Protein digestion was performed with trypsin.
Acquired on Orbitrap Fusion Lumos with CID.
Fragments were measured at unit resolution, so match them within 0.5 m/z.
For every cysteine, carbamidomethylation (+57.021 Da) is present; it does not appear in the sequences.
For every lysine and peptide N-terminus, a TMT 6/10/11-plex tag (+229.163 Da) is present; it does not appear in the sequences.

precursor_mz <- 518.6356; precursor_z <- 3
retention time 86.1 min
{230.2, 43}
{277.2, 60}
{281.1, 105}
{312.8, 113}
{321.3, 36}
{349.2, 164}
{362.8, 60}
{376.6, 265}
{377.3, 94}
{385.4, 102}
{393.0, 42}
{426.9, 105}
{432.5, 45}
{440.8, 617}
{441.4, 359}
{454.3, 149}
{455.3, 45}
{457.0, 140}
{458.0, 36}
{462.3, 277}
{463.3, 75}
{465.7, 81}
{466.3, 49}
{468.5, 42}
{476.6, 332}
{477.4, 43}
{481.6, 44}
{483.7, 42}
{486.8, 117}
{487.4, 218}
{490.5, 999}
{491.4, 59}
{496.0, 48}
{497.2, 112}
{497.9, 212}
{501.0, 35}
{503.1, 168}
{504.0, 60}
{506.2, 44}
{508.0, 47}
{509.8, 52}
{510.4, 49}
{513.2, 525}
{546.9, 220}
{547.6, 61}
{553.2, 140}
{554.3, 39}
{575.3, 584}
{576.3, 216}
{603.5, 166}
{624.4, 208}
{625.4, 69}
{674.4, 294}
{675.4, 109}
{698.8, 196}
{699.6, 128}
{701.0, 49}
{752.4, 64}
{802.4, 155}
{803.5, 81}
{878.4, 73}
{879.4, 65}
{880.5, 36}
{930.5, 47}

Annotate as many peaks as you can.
{"349.2": "y3 +SSR", "462.3": "y4 +I", "575.3": "y5 +I", "674.4": "y6 +V", "802.4": "y7 +Q", "930.5": "y8 +Q", "465.7": "y8^2+", "454.3": "b2 +SH", "553.2": "b3 +V", "277.2": "b3^2+", "624.4": "b4 +A", "312.8": "b4^2+", "752.4": "b5 +Q", "376.6": "b5^2+", "440.8": "b6^2+ +Q", "490.5": "b7^2+ +V", "546.9": "b8^2+ +I", "603.5": "b9^2+ +I", "455.3": "b2 isotope", "463.3": "y4 isotope", "554.3": "b3 isotope", "576.3": "y5 isotope", "625.4": "b4 isotope", "675.4": "y6 isotope", "803.5": "y7 isotope"}

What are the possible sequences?
SHVAQQVIISSR
Conf.: very strong, 99%

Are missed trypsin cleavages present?
Missed sites: 0.

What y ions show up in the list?
y3, y4, y5, y6, y7 and y8.

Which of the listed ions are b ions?
b2, b3, b4, b5, b6, b7, b8 and b9.

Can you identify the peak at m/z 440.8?
The peak at m/z 440.8 is the ion b6^2+, which here means the first 6 residues (SHVAQQ), charge 2+.